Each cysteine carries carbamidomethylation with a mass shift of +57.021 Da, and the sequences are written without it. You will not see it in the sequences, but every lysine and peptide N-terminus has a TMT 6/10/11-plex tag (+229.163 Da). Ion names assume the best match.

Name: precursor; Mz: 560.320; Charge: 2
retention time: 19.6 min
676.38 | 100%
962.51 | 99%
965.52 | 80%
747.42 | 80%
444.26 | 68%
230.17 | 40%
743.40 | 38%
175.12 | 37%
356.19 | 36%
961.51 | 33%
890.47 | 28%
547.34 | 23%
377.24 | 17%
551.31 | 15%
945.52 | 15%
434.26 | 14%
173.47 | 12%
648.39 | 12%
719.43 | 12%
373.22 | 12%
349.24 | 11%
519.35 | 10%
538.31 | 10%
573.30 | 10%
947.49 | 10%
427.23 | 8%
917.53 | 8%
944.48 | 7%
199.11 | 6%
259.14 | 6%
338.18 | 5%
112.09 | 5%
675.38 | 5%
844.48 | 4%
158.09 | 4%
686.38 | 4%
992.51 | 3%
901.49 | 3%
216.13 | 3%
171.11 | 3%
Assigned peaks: [(175.12, "y1"), (373.22, "y3"), (444.26, "y4"), (573.30, "y5"), (686.38, "y6"), (743.40, "y7"), (377.24, "b1"), (434.26, "b2"), (547.34, "b3"), (676.38, "b4"), (747.42, "b5"), (844.48, "b6"), (945.52, "b7"), (158.09, "y1-NH3"), (259.14, "y2-NH3"), (356.19, "y3-NH3"), (427.23, "y4-NH3"), (349.24, "a1"), (519.35, "a3"), (648.39, "a4"), (719.43, "a5"), (917.53, "a7"), (551.31, "p-H2O^2"), (171.11, "internal-GL"), (199.11, "internal-PT"), (112.09, "Imm-R-NH3"), (230.17, "tag ion")]
Hits:
1. FGLEAPTR 0.99
Mods: only the fixed ones
Share of listed intensity explained: 67%
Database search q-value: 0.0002
Organism: Chaetomium thermophilum

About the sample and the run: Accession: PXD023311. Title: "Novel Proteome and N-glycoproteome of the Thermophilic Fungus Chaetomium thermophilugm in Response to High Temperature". Origin (species): Thermochaetoides thermophila. The protease used was trypsin. Spectra were acquired by HCD fragmentation; the instrument was Q Exactive Plus.